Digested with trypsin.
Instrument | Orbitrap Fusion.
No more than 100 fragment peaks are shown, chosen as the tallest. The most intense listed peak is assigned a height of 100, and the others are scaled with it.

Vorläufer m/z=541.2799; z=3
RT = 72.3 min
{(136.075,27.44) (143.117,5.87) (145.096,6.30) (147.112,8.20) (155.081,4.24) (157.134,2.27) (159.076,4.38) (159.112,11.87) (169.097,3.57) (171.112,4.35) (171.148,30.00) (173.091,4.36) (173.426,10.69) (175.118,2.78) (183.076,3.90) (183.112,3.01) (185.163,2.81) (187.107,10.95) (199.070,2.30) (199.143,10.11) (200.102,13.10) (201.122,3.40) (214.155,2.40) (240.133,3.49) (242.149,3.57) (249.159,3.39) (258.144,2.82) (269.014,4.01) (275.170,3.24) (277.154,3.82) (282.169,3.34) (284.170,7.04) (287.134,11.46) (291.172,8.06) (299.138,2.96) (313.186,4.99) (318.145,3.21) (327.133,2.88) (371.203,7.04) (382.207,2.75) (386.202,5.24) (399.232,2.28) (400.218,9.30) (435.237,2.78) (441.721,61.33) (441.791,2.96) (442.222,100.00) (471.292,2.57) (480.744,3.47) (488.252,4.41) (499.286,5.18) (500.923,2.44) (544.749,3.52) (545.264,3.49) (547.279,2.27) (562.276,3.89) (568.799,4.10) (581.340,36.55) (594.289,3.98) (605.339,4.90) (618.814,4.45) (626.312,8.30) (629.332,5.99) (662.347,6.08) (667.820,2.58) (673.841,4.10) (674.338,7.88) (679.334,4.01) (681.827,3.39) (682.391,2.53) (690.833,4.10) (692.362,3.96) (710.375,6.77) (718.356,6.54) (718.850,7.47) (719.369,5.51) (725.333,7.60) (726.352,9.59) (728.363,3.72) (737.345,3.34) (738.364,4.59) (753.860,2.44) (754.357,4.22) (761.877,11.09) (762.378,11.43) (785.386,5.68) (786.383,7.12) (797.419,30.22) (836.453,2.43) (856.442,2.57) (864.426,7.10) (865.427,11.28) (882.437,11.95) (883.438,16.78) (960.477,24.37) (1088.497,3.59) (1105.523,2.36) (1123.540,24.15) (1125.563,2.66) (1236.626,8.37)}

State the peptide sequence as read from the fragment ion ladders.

At charge 3+, a precursor m/z of 541.2799 gives a neutral mass of 1620.818 Da.

The y series is read from the C-terminus and starts from water plus a proton (19.018):
y1 147.112: +128.094 = K
y2 284.170: +137.058 = H
y3 371.203: +87.033 = S
y5 581.340: +210.137 = possibly L/I + P (order not shown)
y6 710.375: +129.035 = E
y7 797.419: +87.044 = S
y8 960.477: +163.058 = Y
y9 1123.540: +163.063 = Y
y10 1236.626: +113.086 = L/I
The last y ion falls 385.20 short of MH+, which corresponds to a gap (residues unknown)

b series (read from the N-terminus; start 1.007, a proton):
b2 187.107: +186.100 = possibly S + V (order not shown)
b3 258.144: +71.037 = A
b4 386.202: +128.058 = Q
b5 499.286: +113.084 = L/I
b6 662.347: +163.061 = Y

The steps fix [186.100 Da]AQLYYSE[210.137 Da]SHK, where a mass stands for residues that they leave open. Mass does not tell L from I, so L stands for either.

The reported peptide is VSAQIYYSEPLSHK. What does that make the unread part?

VS accounts for the 186.100 gap (calc. 186.100).
PL accounts for the 210.137 gap (calc. 210.137).
Calculated mass 1620.815 Da; observed 1620.818 Da.

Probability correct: 99%
Annotation: 147.112 (y1), 284.170 (y2), 371.203 (y3), 581.340 (y5), 291.172 (y5^2+), 710.375 (y6), 797.419 (y7), 960.477 (y8), 480.744 (y8^2+), 1123.540 (y9), 562.276 (y9^2+), 1236.626 (y10), 618.814 (y10^2+), 718.356 (y12^2+), 761.877 (y13^2+), 187.107 (b2), 258.144 (b3), 386.202 (b4), 499.286 (b5), 662.347 (b6), 738.364 (b13^2+), 282.169 (y5-H2O^2+), 692.362 (y6-H2O), 1105.523 (y9-H2O), 673.841 (y11-H2O^2+), 674.338 (y11-NH3^2+), 169.097 (b2-H2O), 240.133 (b3-H2O), 159.112 (a2), 471.292 (a5), 287.134 (int. SAQ), 313.186 (int. AQI), 400.218 (int. SAQI), 435.237 (int. PLSH), 136.075 (imm. Y), 762.378 (y13^2+ iso1)